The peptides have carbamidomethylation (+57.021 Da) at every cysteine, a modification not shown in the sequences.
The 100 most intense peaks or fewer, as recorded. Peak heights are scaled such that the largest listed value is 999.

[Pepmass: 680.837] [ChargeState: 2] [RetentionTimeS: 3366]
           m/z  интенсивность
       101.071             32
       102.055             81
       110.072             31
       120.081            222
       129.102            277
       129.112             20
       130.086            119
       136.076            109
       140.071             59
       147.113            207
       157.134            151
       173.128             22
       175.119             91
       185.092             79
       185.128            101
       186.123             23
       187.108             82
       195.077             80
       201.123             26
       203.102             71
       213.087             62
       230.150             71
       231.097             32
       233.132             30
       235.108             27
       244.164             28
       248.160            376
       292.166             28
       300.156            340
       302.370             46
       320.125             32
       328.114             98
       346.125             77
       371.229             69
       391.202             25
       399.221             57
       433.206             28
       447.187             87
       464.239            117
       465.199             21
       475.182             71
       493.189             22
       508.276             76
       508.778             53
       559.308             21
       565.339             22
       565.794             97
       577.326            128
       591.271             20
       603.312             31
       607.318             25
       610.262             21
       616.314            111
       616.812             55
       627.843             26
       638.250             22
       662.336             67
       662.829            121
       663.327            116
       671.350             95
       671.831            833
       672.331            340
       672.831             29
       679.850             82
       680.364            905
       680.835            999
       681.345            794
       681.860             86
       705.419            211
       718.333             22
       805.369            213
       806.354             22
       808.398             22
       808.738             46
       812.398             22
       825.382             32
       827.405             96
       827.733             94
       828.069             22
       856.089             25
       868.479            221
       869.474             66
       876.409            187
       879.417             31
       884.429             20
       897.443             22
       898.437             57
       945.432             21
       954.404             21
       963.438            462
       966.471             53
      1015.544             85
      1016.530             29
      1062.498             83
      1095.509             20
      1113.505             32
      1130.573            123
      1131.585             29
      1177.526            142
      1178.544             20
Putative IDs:
#1 ETDFYKLSETK, probability 99%
Chemical formula: C61H93N13O22
Theoretical neutral mass: 1359.6558 Da
Cleavages seen: 9 of 10
From protein: Serine/threonine-protein kinase MRCK alpha (CDC42BPA, Q5VT25)
Residues: 1302-1312
Peak annotations: 147.113 y1; 248.160 y2; 464.239 y4; 577.326 y5; 705.419 y6; 868.479 y7; 1015.544 y8; 508.276 y8++; 1130.573 y9; 565.794 y9++; 616.314 y10++; 231.097 b2; 346.125 b3; 493.189 b4; 897.443 b7; 1113.505 b9; 129.102 y1-H2O; 130.086 y1-NH3; 230.150 y2-H2O; 559.308 y5-H2O; 607.318 y10-H2O++; 213.087 b2-H2O; 328.114 b3-H2O; 475.182 b4-H2O; 638.250 b5-H2O; 879.417 b7-H2O; 966.471 b8-H2O; 1095.509 b9-H2O; 102.055 a1; 203.102 a2; 465.199 a4; 671.831 parent-H2O++; 680.835 parent++; 173.128 internal LS-CO; 201.123 internal LS; 292.166 internal YK; 120.081 F immonium; 136.076 Y immonium; 508.778 y8++ isotope; 616.812 y10++ isotope; 672.331 parent-H2O++ isotope; 672.831 parent-H2O++ 2nd isotope; 1131.585 y9 isotope

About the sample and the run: The sample material stems from Homo sapiens. The sample: material: cultured breast cancer cells; fraction: 01. Digestion was done with trypsin. These are HCD spectra.